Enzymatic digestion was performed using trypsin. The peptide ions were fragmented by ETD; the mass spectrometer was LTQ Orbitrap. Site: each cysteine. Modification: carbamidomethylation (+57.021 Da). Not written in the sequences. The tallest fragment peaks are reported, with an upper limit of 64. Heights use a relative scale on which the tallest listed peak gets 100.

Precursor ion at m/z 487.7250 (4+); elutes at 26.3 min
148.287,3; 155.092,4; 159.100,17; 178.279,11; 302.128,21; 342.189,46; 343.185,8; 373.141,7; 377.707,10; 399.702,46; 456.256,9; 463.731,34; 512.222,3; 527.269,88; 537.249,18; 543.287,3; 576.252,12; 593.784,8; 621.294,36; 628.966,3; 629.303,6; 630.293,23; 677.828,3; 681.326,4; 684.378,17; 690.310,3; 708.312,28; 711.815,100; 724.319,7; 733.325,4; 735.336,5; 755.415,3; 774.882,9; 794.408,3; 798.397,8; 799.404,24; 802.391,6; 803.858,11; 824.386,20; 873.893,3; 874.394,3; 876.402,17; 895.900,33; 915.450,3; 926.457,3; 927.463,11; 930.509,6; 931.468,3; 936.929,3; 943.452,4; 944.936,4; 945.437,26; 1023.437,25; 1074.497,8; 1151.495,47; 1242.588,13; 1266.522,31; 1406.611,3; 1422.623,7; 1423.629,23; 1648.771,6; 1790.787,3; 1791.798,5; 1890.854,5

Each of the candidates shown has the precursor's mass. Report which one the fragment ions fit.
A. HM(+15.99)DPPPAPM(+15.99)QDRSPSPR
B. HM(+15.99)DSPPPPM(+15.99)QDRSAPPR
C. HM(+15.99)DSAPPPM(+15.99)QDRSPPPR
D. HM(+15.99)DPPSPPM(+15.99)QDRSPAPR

HM(+15.99)DPPPAPM(+15.99)QDRSPSPR, option A. Ion types: c and z; matched: 25 for A, 6 for B, 6 for C and 6 for D.

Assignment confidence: 99%
Matched peaks: [(155.092, "c(1)"), (159.100, "z(1)"), (302.128, "c(2)"), (342.189, "z(6)(2+)"), (343.185, "z(3)"), (399.702, "z(7)(2+)"), (456.256, "y(4)"), (463.731, "z(8)(2+)"), (512.222, "c(9)(2+)"), (527.269, "z(5)"), (537.249, "z(9)(2+)"), (543.287, "y(5)"), (576.252, "c(10)(2+)"), (621.294, "z(11)(2+)"), (684.378, "z(6)+1"), (708.312, "c(6)"), (711.815, "c(12)(2+)"), (798.397, "z(7)"), (799.404, "z(7)+1"), (803.858, "c(14)(2+)"), (824.386, "z(15)(2+)"), (876.402, "c(8)"), (895.900, "c(16)(2+)"), (926.457, "z(8)"), (927.463, "z(8)+1"), (1023.437, "c(9)"), (1074.497, "z(9)+1"), (1151.495, "c(10)"), (1242.588, "z(11)+1"), (1266.522, "c(11)"), (1422.623, "c(12)"), (1648.771, "z(15)+1"), (1790.787, "c(16)"), (1791.798, "c(16) isotope")]